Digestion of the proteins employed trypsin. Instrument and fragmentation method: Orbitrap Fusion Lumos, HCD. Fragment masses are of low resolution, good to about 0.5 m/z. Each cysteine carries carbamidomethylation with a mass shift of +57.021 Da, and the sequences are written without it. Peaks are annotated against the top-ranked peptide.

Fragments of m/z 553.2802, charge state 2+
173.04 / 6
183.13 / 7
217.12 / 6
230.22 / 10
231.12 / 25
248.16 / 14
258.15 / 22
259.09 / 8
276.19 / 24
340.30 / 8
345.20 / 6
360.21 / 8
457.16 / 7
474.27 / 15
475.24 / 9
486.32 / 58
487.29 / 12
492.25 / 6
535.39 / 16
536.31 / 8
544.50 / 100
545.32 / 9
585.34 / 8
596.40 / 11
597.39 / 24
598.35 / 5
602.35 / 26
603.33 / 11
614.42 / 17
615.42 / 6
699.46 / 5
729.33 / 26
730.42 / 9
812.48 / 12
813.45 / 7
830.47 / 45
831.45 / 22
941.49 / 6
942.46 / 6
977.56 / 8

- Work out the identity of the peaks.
  y4 (486.32), y5 +Q (614.42), y6 +D (729.33), y7 +T (830.47), y8 +F (977.56), b4 (492.25), y5-18 (596.40), y5-17 (597.39), b3-17 (360.21), b4-18 (474.27), b5-18 (602.35), b6-18 (699.46), b8-18 (941.49), a2 (248.16), b2-18 or y2-18 (258.15), b2 or y2 (276.19), b7-18 or y7-18 (812.48), precursor-18^2 (544.50), y4 M+1 (487.29), y5-17 M+1 (598.35), y5 M+1 (615.42), y6 M+1 (730.42), y7 M+1 (831.45)

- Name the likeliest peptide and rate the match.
  QFTDQPIEK (confidence 99%)

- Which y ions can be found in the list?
  y4, y5, y6, y7 and y8.

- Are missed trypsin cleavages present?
  Count: 0.